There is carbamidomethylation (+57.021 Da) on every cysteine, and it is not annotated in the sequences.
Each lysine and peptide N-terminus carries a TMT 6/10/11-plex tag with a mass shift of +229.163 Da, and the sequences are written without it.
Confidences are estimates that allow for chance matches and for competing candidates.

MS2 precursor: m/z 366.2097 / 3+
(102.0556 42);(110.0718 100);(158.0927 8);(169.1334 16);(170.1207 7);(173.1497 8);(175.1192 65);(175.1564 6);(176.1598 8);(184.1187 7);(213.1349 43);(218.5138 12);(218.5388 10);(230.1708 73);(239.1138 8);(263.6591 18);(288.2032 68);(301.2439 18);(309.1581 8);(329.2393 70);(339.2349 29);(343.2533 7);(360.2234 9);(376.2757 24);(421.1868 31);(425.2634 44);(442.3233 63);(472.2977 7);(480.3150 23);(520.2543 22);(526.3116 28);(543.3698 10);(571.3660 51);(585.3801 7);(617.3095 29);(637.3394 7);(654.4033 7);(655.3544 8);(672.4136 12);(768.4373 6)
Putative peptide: HLPVMDR
Match confidence: confident
Not ruled out: none
Modifications: only the fixed ones
Formula: C45[13C]4H82N13[15N]O12S
Precursor mass error: +1.0 ppm
Backbone bonds with an ion: 5 of 6
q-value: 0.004
Protein match: C2 calcium-dependent domain containing 5 (C2cd5, A0ABK0LND7)
Species: Rattus norvegicus
Neutral mass: 1095.607 Da
Assigned peaks:
imm H 110.0718
y1-NH3 158.0927
y1 175.1192
b1++ 184.1187
tag ion 230.1708
y5++ 309.1581
a1 339.2349
y3 421.1868
b2 480.3150
y4 520.2543
y5 617.3095

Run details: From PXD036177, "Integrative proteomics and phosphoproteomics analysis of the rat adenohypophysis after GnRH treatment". Organism(s): Rattus norvegicus. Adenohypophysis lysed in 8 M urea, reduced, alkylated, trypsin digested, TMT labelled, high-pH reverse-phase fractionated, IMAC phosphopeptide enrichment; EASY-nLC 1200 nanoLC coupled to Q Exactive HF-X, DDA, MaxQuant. The digest was prepared with trypsin. The fragmentation method was HCD.